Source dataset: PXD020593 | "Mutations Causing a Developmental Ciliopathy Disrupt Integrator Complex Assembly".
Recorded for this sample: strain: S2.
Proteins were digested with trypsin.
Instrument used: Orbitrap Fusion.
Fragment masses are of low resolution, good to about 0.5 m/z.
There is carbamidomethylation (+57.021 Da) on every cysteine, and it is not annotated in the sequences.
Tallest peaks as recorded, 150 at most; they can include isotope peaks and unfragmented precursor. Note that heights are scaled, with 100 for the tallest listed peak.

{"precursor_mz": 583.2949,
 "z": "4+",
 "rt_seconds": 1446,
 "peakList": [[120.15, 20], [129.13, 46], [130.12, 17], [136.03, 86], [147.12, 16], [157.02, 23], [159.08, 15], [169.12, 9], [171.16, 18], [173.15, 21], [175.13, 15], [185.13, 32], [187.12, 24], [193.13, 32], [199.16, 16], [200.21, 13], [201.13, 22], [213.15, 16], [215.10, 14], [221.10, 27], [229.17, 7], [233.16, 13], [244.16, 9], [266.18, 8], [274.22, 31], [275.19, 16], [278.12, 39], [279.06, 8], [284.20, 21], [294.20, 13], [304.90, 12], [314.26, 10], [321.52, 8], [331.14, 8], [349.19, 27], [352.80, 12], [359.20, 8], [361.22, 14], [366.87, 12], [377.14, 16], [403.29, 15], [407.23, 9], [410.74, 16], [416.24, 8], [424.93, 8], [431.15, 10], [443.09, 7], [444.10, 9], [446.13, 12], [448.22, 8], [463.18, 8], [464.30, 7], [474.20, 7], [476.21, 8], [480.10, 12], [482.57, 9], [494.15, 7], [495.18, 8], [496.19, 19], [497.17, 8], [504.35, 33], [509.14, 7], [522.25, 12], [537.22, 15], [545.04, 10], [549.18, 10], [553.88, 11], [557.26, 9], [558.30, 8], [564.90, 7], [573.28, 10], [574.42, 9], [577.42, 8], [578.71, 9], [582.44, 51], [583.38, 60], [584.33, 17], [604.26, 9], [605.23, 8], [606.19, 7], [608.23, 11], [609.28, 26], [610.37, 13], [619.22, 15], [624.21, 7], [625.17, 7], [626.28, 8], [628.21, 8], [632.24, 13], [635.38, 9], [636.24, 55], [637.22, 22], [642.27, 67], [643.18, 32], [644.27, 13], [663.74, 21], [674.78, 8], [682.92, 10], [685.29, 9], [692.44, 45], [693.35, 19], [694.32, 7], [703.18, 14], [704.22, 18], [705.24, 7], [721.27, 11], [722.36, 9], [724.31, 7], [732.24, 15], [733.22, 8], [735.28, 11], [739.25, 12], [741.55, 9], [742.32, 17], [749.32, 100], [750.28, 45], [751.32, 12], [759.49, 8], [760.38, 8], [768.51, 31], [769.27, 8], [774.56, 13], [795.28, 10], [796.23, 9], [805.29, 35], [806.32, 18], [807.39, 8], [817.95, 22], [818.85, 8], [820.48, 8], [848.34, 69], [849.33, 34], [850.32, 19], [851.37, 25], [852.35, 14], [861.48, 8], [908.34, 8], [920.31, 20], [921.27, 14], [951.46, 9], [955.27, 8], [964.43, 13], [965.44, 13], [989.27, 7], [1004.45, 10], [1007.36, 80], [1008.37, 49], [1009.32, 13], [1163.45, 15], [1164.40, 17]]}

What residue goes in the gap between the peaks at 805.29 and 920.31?
The match is aspartate (D): gap 115.02, residue mass 115.03.

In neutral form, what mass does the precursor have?
Taking the proton mass 1.00728 off the m/z and then multiplying by 4 gives 2329.150 Da.

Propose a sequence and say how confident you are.
NLDHGVLVVGYGVSDYPNFHK
Reliability: 0.99
Lower-ranked matches: nothing close

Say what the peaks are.
ion	m/z
y1	147.12
y2	284.20
y3	431.15
y5	642.27
y5++	321.52
y6	805.29
y7	920.31
y8	1007.36
y8++	504.35
y10	1163.45
y11++	663.74
y12++	692.44
b4	480.10
b5	537.22
b6	636.24
b7	749.32
b9++	474.20
b10	1004.45
y2-H2O	266.18
y5-H2O	624.21
y5-NH3	625.17
b4-NH3	463.18
b6-NH3	619.22
a5	509.14
b8 or y15++	848.34
imm. F	120.15
imm. Y	136.03
b6 isotope	637.22
y5 isotope	643.18
b7 isotope	750.28
y6 isotope	806.32
y7 isotope	921.27
y8 isotope	1008.37

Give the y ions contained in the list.
y1, y2, y3, y5, y6, y7, y8, y10, y11 and y12.

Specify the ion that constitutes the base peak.
Ion: b7. m/z: 749.32. Corresponds to the first 7 residues (NLDHGVL), charge 1+.

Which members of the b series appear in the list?
b4, b5, b6, b7, b9 and b10.